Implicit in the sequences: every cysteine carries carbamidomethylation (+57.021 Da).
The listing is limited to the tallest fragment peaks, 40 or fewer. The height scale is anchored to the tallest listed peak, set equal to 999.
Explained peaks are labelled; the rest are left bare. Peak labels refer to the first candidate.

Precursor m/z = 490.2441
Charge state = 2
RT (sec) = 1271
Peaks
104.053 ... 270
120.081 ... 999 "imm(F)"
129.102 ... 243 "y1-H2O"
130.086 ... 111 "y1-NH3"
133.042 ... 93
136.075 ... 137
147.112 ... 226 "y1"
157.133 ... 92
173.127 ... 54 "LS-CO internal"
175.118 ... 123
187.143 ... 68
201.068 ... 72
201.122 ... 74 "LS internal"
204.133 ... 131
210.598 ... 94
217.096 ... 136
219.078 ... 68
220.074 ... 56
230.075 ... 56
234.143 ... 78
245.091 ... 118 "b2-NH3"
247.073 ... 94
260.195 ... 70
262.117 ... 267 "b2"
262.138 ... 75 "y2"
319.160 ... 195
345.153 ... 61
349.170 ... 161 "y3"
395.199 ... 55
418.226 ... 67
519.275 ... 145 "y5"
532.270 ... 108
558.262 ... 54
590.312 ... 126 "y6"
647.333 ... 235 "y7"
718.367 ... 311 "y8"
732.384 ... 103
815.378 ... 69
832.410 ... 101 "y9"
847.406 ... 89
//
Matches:
- FNAGAGLSDK [0.99]
Modified residues: none; Chemical formula: C42H66N12O15; Mass error: -3.5 ppm; Intensity explained: 57%; Backbone bonds with an ion: 8 of 9; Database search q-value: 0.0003; Source protein: Obg-like ATPase 1 (LOC116297917, A0A6P8I3M8); Observed mass: 978.474 Da; Order not shown by the fragments: G6-L7

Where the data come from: Source organism: Actinia fragacea. Enzymatic digestion was performed using trypsin. Acquisition: HCD on Q Exactive HF.